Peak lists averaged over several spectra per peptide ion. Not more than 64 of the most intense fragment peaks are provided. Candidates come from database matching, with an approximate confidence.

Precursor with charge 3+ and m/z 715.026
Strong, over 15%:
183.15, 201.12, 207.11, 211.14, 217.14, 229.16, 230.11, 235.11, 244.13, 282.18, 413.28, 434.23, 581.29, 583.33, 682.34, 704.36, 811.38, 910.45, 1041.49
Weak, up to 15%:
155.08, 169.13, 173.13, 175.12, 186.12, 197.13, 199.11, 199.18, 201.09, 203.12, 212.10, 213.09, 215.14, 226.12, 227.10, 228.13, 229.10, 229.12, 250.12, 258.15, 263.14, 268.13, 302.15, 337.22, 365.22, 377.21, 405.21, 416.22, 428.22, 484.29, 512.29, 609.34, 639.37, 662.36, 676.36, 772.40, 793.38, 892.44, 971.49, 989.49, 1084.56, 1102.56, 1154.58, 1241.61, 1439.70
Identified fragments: {"y3+": 377.21, "y4+": 434.23, "y5+": 581.29, "y6+": 682.34, "y7+": 811.38, "y8+": 910.45, "y9+": 1041.49, "y10+": 1154.58, "y11+": 1241.61, "y13+": 1439.70, "b2+": 235.11, "b4+": 405.21, "b7+": 704.36, "b10+": 989.49, "y2-H2O+": 258.15, "y4-H2O+": 416.22, "y7-H2O+": 793.38, "y8-H2O+": 892.44, "b10-H2O+": 971.49, "b11-H2O+": 1084.56, "a2+": 207.11, "a7+": 676.36, "GVA internal": 228.13}
Best match: YAIGVAEPTSIMVETFGTEK - 0.99
Modified residues: none | Elemental formula: C96H151N21O32S | Theoretical neutral mass: 2142.0555 Da | Share of listed intensity explained: 37% | Backbone bonds with an ion: 12 of 19 | Protein match: S-adenosylmethionine synthase (metK, P0A817) | Residues: 301-320 | Species: Escherichia coli | Order taken from the database: Y1-A2, I3-G4, V5-E7, P8-T9, T18-K20

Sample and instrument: Species of origin: Escherichia coli. The fragments were produced by HCD.